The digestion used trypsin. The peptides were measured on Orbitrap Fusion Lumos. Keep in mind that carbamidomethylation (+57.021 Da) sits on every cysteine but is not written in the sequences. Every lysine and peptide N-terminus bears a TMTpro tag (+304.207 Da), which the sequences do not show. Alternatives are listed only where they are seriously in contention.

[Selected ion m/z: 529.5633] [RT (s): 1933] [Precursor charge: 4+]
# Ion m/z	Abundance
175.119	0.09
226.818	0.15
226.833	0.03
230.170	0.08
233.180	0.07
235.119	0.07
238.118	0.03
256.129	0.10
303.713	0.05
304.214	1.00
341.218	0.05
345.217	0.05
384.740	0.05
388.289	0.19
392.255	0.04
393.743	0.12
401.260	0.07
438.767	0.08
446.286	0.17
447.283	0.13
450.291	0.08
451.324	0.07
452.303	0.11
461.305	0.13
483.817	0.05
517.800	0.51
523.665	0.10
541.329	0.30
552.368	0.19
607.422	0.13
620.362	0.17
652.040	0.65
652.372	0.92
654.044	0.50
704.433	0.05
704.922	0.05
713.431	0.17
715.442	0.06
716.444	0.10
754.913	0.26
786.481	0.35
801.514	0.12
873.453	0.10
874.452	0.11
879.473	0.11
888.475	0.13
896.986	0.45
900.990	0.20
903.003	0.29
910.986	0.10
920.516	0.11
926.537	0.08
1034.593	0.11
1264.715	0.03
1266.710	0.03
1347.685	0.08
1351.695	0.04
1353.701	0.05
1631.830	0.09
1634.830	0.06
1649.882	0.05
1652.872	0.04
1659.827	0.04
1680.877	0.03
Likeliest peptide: QKTN[+0.9840]GTPGDKR
Estimated confidence: 95%
Not ruled out: nothing close
Modifications: deamidation on N4
Theoretical neutral mass: 2114.2266 Da
Bonds covered: 5 of 10
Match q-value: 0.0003
Neutral mass: 2114.224 Da
Interpreted peaks: 304.214 y(2) 2+, 517.800 y(7) 2+, 541.329 b(4) 2+, 754.913 b(9) 2+, 620.362 b(6) 2+, 607.422 y(2), 1034.593 y(7), 256.129 internal GTP, 175.119 y(1), 438.767 y(5) 2+, 483.817 b(3) 2+, 704.433 y(3)-H2O, 238.118 internal GTP-H2O